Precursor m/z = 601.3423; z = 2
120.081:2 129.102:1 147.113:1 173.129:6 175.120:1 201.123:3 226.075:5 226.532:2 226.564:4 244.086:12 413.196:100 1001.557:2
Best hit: SLSAADLGGVAIK (0.60)
Peak labels:
mz,ion
147.113,y1
1001.557,y11
201.123,b2
129.102,y1-H2O
173.129,a2

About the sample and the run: Digestion enzyme: trypsin. These are HCD spectra acquired on Orbitrap Exploris 480.